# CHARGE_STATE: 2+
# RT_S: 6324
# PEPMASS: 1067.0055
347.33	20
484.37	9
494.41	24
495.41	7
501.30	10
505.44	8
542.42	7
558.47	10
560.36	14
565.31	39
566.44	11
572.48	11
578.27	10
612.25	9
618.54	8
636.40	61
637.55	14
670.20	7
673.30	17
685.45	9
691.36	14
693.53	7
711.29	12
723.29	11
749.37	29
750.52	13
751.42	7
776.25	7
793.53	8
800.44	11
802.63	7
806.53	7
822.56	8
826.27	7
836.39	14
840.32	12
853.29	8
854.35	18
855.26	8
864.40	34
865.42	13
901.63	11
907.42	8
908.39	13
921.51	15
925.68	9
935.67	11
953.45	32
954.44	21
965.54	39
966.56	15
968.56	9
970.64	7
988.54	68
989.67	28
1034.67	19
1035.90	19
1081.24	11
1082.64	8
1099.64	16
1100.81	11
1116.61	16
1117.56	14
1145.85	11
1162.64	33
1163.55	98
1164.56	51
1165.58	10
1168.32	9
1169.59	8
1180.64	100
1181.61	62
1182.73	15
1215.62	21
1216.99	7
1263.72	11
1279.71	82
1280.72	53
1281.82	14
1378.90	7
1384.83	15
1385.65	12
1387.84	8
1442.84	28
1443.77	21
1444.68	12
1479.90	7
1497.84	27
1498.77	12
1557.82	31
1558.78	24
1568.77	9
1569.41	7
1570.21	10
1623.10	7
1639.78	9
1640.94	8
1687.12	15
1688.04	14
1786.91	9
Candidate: LEGFEDYVQSTDIAAM[Oxidation]SKL (99%)
Modified residues: oxidation on M16
Formula: C93H145N21O34S
Theoretical neutral mass: 2131.9984 Da
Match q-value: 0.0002
Protein: Elongation factor 1-beta (tef5, O74173)
Observed mass: 2131.996 Da
Assignments: 347.33 y3 | 494.41 y4 | 495.41 y4 iso1 | 565.31 y5 | 566.44 y5 iso1 | 636.40 y6 | 637.55 y6 iso1 | 673.30 b6-H2O | 691.36 b6 | 749.37 y7 | 750.52 y7 iso1 | 826.27 a7 | 836.39 b7-H2O | 854.35 b7 | 855.26 b7 iso1 | 864.40 y8 | 865.42 y8 iso1 | 953.45 b8 | 954.44 b8 iso1 | 965.54 y9 | 966.56 y9 iso1 | 1180.64 y11 | 1181.61 y11 iso1 | 1279.71 y12 | 1280.72 y12 iso1 | 1442.84 y13 | 1443.77 y13 iso1 | 1497.84 b13 | 1498.77 b13 iso1 | 1557.82 y14 | 1558.78 y14 iso1 | 1568.77 b14 | 1639.78 b15 | 1640.94 b15 iso1 | 1786.91 b16

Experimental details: The sample was sourced from Schizosaccharomyces pombe OY26. Conditions of this sample: strain: oy26; material: whole cell lysate; extract: in-gel digest with GluC. Enzyme: Glu-C. Precursors were fragmented using CID; instrument: LTQ Orbitrap Elite. Expect fragment mass errors of up to 0.5 m/z.